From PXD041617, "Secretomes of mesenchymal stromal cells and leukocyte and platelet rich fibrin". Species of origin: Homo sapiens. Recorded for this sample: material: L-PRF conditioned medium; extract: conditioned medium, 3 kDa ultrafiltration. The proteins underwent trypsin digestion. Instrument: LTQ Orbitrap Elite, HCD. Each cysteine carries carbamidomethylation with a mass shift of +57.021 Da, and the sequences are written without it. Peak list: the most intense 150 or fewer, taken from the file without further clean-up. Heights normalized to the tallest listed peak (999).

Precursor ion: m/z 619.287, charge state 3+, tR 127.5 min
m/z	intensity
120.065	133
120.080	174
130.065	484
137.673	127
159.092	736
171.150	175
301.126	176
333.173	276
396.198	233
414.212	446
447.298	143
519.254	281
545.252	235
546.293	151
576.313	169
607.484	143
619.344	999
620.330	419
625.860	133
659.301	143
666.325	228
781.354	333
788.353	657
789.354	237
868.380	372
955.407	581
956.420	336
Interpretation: HYLMWGLSSDFWGEK (confident)
Chemical formula: C88H118N20O23S
Monoisotopic mass: 1854.8399 Da
Cleavages seen: 10 of 14
From protein: Complement C3 (C3, P01024)
Organism: Homo sapiens
Neutral mass: 1854.839 Da
Fragment matches:
m/z 159.092: imm(W)
m/z 788.353: b6
m/z 955.407: y8
m/z 414.212: b3
m/z 868.380: y7
m/z 781.354: y6
m/z 519.254: y4
m/z 333.173: y3
m/z 789.354: b6+i
m/z 545.252: b4
m/z 396.198: b3-18
m/z 666.325: y5
m/z 301.126: b2
m/z 120.080: imm(F)